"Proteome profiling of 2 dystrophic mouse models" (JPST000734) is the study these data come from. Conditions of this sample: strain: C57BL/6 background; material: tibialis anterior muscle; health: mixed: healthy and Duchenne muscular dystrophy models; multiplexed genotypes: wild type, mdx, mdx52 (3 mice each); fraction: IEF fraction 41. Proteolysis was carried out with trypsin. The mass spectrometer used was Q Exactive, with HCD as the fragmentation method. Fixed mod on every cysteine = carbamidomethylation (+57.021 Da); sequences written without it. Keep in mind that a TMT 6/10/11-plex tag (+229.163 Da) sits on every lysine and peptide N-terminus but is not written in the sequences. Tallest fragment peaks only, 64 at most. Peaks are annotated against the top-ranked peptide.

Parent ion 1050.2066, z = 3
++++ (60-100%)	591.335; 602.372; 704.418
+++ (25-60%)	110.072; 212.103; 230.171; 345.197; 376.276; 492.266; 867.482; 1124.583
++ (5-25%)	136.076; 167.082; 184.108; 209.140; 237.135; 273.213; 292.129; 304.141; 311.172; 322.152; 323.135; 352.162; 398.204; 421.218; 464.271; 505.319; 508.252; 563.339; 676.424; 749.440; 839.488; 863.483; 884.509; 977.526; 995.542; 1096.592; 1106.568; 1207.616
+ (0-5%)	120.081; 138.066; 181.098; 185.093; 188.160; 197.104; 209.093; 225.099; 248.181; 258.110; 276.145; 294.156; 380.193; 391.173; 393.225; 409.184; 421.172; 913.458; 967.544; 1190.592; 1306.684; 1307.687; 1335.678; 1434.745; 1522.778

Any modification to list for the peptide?
Negative.

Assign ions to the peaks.
y1 +K	376.276
y2 +E	505.319
y3 +P	602.372
y4 +F	749.440
y5 +N	863.483
y6 +N	977.526
y7 +E	1106.568
y8 +T	1207.616
y9 +V	1306.684
b1 +D	345.197
b2 +F	492.266
b3 +V	591.335
b4 +I	704.418
b5 +Y	867.482
b6 +Q	995.542
b7 +E	1124.583
b9 +PN	1335.678
b10 +V	1434.745
y8-NH3	1190.592
b14-NH3^2	913.458
a2	464.271
a3	563.339
a4	676.424
a5	839.488
a6	967.544
a7	1096.592
a9	1307.687
SP-H2O internal	167.082
PN-CO internal	184.108
SP internal	185.093
SH-CO internal	197.104
HV-CO internal	209.140
PN internal	212.103
SH internal	225.099
HV internal	237.135
QE internal	258.110
YQ internal	292.129
PSH-H2O internal	304.141
PNV internal	311.172
PSH internal	322.152
PNVS internal	398.204
SPSH internal	409.184
YQE internal	421.172
PSHV internal	421.218
immonium H	110.072
immonium F	120.081
immonium Y	136.076
cleaved tag	230.171

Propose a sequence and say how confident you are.
DFVIYQEPNVSPSHVTENNFPEK [secure]